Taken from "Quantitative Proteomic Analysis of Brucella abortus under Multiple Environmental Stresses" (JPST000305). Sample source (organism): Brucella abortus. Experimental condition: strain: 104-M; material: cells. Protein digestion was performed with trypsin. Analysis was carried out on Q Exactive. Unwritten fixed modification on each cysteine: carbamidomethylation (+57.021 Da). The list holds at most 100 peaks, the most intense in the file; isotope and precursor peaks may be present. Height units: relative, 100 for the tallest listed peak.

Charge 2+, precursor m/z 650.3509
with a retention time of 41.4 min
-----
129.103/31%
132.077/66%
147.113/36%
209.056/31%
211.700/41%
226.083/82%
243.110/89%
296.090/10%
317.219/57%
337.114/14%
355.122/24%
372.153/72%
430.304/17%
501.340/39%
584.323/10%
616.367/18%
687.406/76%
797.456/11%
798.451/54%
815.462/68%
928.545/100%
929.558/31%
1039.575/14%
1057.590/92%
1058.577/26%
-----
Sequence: NQELQADAIGIK (99%)
Modified residues: none; Formula: C55H94N16O20; Explained intensity: 76%; Bond coverage: 9 of 11; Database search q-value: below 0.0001; Observed mass: 1298.687 Da
Ion assignments: [(147.11, "y1"), (317.22, "y3"), (430.30, "y4"), (501.34, "y5"), (616.37, "y6"), (687.41, "y7"), (815.46, "y8"), (928.55, "y9"), (1057.59, "y10"), (243.11, "b2"), (372.15, "b3"), (129.10, "y1-H2O"), (797.46, "y8-H2O"), (1039.58, "y10-H2O"), (584.32, "y11-H2O++"), (226.08, "b2-NH3"), (355.12, "b3-NH3")]